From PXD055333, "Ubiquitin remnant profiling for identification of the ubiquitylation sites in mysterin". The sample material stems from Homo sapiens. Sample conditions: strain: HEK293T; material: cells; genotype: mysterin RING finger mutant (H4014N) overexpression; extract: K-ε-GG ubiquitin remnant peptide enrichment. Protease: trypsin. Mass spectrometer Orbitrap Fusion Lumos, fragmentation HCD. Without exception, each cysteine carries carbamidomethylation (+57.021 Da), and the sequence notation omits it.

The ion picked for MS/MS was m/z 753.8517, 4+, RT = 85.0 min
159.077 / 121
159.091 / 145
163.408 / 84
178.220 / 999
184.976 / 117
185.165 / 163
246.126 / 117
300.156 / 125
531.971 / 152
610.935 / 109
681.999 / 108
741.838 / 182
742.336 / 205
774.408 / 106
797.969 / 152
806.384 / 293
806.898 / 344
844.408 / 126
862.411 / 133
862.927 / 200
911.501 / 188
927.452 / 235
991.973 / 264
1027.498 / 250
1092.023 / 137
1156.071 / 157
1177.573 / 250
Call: DALECLEQAEEIIQQEHSDK[+114.0429]EEVR
Confidence in the match: high, 90%
Mods: a diglycine remnant of ubiquitin on K20
Theoretical neutral mass: 3011.3778 Da
Error: -0.0 ppm
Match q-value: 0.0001
Species: Homo sapiens
Precursor neutral mass: 3011.378 Da
Order not fixed by the main ion series: D1-L3, E4-Q8, I13-D19, K20-R24
Peaks accounted for: 159.077: a_2, 300.156: b_3, 774.408: y_5, 806.384: y_12(2+), 862.927: y_13(2+), 927.452: y_14(2+), 991.973: y_15(2+), 1027.498: y_16(2+)